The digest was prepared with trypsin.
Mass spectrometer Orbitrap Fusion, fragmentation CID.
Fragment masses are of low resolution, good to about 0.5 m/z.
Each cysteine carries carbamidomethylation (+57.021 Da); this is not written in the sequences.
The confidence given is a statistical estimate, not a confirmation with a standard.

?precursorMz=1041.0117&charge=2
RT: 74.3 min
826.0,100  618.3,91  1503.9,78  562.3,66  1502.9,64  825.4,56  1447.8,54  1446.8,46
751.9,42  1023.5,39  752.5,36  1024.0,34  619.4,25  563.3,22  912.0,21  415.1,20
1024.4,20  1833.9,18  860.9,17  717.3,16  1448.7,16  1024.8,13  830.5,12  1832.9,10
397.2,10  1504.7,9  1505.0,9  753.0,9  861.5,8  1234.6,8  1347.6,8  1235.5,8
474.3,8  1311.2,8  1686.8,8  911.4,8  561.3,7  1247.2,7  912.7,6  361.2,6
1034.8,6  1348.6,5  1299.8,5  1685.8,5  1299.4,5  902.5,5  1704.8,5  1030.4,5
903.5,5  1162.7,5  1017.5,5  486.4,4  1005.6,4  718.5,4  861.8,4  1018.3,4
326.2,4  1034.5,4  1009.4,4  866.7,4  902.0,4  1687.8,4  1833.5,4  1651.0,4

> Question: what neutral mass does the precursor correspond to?
From (m/z − 1.00728) × 2 we get 2080.009 Da.

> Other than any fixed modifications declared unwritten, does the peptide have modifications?
No, none.

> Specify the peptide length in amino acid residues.
Length: 19 residues.

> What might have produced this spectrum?
CVTAFPDQQGFLVGSIEGR
How sure: 0.99

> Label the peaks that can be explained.
y4: 474.3
y6: 618.3
y7: 717.3
y8: 830.5
y10: 1034.5
y11: 1162.7
y14: 1502.9
y14²⁺: 751.9
y15²⁺: 825.4
y16²⁺: 860.9
y17²⁺: 911.4
y10-NH3: 1017.5
b4-NH3: 415.1
b8-NH3: 902.5
b9-NH3: 1030.4
b11-NH3: 1234.6
b12-NH3: 1347.6
b17-NH3: 1832.9
y6 M+1: 619.4
y7 M+1: 718.5
b11-NH3 M+1: 1235.5
b12-NH3 M+1: 1348.6